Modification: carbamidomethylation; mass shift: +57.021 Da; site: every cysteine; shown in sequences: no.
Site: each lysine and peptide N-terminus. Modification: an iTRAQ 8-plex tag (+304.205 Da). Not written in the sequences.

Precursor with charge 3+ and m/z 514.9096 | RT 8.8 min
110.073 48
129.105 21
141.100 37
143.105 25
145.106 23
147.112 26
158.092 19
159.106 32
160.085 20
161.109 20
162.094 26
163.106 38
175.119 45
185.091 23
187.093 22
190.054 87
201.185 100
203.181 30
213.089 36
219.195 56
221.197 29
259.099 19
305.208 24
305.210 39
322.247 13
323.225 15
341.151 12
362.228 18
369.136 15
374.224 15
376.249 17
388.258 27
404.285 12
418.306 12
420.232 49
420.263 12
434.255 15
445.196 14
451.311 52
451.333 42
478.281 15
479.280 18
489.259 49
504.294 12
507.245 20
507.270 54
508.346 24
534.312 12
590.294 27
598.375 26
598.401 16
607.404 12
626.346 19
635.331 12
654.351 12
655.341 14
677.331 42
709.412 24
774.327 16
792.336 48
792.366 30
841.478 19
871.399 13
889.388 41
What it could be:
* N[+0.9840]SFPDSSNVDR: 99%
Modified residues: deamidation on N1; Formula: C57[13C]7H99N18[15N]O25; Calculated mass: 1541.7265 Da; Share of listed intensity explained: 29%; Bond coverage: 7 of 10; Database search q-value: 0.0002; Stretches of unproven order: S7-D10
Assignments:
110.073 48 n/a
129.105 21 n/a
141.100 37 n/a
143.105 25 n/a
145.106 23 n/a
147.112 26 n/a
158.092 19 y1-NH3
159.106 32 n/a
160.085 20 n/a
161.109 20 n/a
162.094 26 n/a
163.106 38 n/a
175.119 45 y1
185.091 23 n/a
187.093 22 n/a
190.054 87 n/a
201.185 100 n/a
203.181 30 n/a
213.089 36 n/a
219.195 56 n/a
221.197 29 n/a
259.099 19 n/a
305.208 24 n/a
305.210 39 cleaved tag
322.247 13 n/a
323.225 15 n/a
341.151 12 n/a
362.228 18 n/a
369.136 15 n/a
374.224 15 n/a
376.249 17 n/a
388.258 27 n/a
404.285 12 n/a
418.306 12 n/a
420.232 49 b1
420.263 12 n/a
434.255 15 n/a
445.196 14 y8++
451.311 52 n/a
451.333 42 n/a
478.281 15 n/a
479.280 18 a2
489.259 49 b2-H2O
504.294 12 n/a
507.245 20 n/a
507.270 54 b2
508.346 24 n/a
534.312 12 n/a
590.294 27 y5
598.375 26 n/a
598.401 16 n/a
607.404 12 n/a
626.346 19 a3
635.331 12 n/a
654.351 12 b3
655.341 14 n/a
677.331 42 y6
709.412 24 n/a
774.327 16 y7-H2O
792.336 48 y7
792.366 30 n/a
841.478 19 n/a
871.399 13 y8-H2O
889.388 41 y8

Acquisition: Organism(s): Arachis hypogaea. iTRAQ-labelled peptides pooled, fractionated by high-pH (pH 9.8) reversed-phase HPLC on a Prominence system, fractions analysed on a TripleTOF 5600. Conditions of this sample: run type: fraction series; material: shell; extract: high-pH reversed-phase peptide fraction; itraq channels: mixed treatment conditions. The proteins underwent trypsin digestion. Source instrument: TripleTOF 5600.